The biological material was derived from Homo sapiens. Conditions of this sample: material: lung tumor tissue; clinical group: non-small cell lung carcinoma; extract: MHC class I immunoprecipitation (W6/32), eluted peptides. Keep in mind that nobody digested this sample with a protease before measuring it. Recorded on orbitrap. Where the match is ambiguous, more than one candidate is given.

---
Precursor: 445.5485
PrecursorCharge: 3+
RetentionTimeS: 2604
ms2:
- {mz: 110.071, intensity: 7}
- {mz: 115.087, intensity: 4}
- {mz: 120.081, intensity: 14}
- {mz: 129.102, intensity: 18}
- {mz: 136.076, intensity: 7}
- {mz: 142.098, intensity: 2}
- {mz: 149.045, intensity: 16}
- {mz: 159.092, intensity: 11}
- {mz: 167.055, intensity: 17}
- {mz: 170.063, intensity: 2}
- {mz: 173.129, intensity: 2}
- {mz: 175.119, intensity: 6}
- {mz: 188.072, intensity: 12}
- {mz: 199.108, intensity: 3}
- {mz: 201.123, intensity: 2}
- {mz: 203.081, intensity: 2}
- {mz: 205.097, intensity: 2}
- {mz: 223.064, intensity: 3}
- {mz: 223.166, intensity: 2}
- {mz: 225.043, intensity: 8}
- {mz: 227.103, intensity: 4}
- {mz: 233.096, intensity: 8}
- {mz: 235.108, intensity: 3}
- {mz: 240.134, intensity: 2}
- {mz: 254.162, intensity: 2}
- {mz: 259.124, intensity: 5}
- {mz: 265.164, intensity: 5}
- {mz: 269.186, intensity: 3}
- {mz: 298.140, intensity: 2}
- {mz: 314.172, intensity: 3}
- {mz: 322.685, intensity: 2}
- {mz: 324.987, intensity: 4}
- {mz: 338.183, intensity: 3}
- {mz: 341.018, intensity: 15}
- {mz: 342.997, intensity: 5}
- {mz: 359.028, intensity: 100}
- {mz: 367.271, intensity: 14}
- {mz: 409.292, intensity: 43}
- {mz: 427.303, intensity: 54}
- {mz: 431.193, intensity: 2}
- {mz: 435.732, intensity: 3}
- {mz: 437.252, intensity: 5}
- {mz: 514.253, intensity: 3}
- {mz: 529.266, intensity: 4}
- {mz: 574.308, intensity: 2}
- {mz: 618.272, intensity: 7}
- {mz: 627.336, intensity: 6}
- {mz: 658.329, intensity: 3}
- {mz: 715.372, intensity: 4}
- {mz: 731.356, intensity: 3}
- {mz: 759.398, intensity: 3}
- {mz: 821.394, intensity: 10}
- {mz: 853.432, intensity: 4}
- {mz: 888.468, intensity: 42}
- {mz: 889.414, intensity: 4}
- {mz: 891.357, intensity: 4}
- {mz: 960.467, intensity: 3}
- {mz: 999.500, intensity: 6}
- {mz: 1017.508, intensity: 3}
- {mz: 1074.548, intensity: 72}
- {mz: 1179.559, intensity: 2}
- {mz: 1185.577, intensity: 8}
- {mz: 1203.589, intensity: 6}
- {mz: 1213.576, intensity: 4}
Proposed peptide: MEPRYARPEW 99%
Modified residues: none
Molecular formula: C60H87N17O16S
Monoisotopic mass: 1333.6237 Da
Error: -0.1 ppm
Intensity explained: 22%
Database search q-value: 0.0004
Protein: DNA-directed RNA polymerase II subunit RPB1 (POLR2A, P24928)
Neutral mass: 1333.624 Da
Order not fixed by the main ion series: P3-R4, A6-R7, P8-E9
Peak annotations: 205.097: y1, 431.193: y3, 658.329: y5, 821.394: y6, 1074.548: y8, 1203.589: y9, 960.467: y7-NH3, 529.266: y8-NH3²⁺, 1185.577: y9-H2O, 233.096: a2, 136.076: imm Y, 159.092: imm W